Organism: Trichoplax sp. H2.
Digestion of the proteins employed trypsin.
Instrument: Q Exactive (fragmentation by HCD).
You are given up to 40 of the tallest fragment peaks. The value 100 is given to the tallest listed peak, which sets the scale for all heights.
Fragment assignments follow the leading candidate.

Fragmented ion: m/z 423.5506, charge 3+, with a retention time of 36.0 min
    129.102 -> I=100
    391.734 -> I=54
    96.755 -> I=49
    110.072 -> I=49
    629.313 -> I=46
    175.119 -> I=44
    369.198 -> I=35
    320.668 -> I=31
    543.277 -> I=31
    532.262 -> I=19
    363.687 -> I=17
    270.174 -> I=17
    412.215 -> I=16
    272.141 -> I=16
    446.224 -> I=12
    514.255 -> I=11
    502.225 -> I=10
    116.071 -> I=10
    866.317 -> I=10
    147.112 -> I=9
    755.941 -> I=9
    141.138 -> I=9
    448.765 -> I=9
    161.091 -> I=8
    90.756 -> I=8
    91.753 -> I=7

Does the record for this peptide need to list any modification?
No, none.

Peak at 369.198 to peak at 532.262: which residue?
The match is tyrosine (Y): gap 163.064, residue mass 163.063.

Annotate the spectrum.
175.119 [y1] | 369.198 [y3] | 532.262 [y4] | 629.313 [y5] | 363.687 [y6++] | 412.215 [y7++] | 446.224 [b4] | 543.277 [b5] | 272.141 [b5++] | 320.668 [b6++] | 514.255 [y4-H2O] | 161.091 [a2] | 110.072 [imm(H)]

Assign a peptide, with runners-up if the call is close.
1) STKEPPPYGHR (0.99)

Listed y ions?
y1, y3, y4, y5, y6 and y7.

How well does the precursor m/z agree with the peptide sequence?
Error in ppm: -0.8 (calculated m/z 423.5509).

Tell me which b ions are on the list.
b4, b5 and b6.

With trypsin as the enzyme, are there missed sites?
1, located after K3.